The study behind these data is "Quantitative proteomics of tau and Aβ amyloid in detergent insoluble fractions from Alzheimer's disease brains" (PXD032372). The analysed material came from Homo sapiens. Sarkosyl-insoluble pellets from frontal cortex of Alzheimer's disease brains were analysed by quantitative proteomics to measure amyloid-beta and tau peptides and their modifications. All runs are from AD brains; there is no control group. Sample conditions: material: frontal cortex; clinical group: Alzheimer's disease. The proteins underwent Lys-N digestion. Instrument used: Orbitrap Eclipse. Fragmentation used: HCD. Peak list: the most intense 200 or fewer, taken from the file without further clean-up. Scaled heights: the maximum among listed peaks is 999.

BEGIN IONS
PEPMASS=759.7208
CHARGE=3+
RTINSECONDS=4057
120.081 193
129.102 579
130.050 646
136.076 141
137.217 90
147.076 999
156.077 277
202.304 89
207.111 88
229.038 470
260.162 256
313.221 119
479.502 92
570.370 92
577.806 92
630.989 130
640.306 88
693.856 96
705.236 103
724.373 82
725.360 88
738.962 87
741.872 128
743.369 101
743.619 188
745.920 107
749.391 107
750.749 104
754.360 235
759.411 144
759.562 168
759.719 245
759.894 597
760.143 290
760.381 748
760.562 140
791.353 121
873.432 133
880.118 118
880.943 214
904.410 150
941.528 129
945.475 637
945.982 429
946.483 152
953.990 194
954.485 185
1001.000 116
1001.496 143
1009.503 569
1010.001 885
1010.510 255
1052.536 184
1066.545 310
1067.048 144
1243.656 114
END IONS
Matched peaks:
| m/z | ion |
|---|---|
| 147.08 | y1+ +Q |
| 260.16 | y2+ +L |
| 313.22 | b3+ +KAI |
| 570.37 | b5+ +KE |
| 941.53 | b8+ +LEE |
| 880.94 | b14++ |
| 945.48 | b15++ +E |
| 1009.50 | b16++ +Q |
| 130.05 | y1-NH3+ |
| 1001.00 | b16-NH3++ |
| 759.72 | precursor+++ |
| 136.08 | imm. Y |
| 945.98 | b15++ 13C |
| 946.48 | b15++ 13C2 |
| 1001.50 | b16-NH3++ 13C |
| 1010.00 | b16++ 13C |
| 1010.51 | b16++ 13C2 |
Top candidate: KAIKELEEWYARQDEQLQ
ID confidence: highly likely
Mods: none
Theoretical neutral mass: 2276.1437 Da
Matched intensity: 45%
Source protein: Clathrin light chain A (CLTA, P09496)
Observed mass: 2276.141 Da
Residues whose order the peaks leave open: K1-I3, K4-E5, L6-E8, W9-D14